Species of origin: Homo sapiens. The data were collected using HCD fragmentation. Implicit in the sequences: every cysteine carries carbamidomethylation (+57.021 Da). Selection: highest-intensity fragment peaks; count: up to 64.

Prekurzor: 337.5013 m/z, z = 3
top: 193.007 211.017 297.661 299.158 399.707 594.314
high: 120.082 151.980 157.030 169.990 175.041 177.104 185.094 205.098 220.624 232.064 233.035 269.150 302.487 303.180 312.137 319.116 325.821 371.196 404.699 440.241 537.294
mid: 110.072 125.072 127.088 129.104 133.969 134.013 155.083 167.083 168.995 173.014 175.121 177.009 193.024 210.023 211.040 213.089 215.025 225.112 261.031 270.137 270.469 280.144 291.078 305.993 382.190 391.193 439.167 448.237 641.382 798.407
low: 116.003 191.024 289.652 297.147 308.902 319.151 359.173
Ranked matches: {"DPGFGPHQR": 0.99}
Mods: none
Elemental formula: C44H63N15O13
Calculated mass: 1009.4730 Da
Backbone bonds with an ion: 8 of 8
Protein: Disintegrin and metalloproteinase domain-containing protein 17 (ADAM17, P78536)
Position in protein: 23-31
Protein's organism: Homo sapiens
Precursor neutral mass: 1009.482 Da
Stretches of unproven order: none
Fragment ions:
110.072 H immonium
120.082 F immonium
127.088 PG-28 internal
155.083 PG internal
175.121 y1
177.104 GF-28 internal
185.094 a2
205.098 GF internal
213.089 b2
220.624 y3^2+
269.150 y4^2+
297.661 y5^2+
299.158 y8^3+
303.180 y2
359.173 PGFG internal
371.196 y6^2+
391.193 y7-17^2+
399.707 y7^2+
440.241 y3
448.237 y8^2+
537.294 y4
594.314 y5
798.407 y7